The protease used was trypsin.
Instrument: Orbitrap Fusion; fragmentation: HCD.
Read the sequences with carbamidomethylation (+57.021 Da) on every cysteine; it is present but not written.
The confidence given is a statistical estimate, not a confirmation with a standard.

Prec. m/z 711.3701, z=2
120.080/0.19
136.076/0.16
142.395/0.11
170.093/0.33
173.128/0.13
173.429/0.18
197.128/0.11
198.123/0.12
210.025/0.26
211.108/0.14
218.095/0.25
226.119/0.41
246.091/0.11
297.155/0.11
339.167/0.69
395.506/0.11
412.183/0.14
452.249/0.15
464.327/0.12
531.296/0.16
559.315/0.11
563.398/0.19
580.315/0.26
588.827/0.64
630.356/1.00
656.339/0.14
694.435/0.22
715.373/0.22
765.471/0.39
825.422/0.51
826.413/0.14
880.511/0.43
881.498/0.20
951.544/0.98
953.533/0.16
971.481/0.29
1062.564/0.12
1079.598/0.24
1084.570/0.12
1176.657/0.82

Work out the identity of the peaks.
464.33 = y4, 563.40 = y5, 694.44 = y6, 765.47 = y7, 880.51 = y8, 951.54 = y9, 1079.60 = y10, 1176.66 = y11, 588.83 = y11^2, 246.09 = b2, 1062.56 = y10-NH3, 531.30 = y10-H2O^2, 580.32 = y11-NH3^2, 218.10 = a2, 198.12 = int. PQ-CO, 226.12 = int. PQ, 297.16 = int. PQA, 412.18 = int. PQAD

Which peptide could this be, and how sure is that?
NMPQADAMVLVAR(+6.02)
Reliability: 0.99

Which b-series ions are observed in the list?
b2.

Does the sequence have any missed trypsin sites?
It has none.

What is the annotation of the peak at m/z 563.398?
The peak at m/z 563.398 belongs to y5, i.e. the last 5 residues (VLVAR), charge 1+.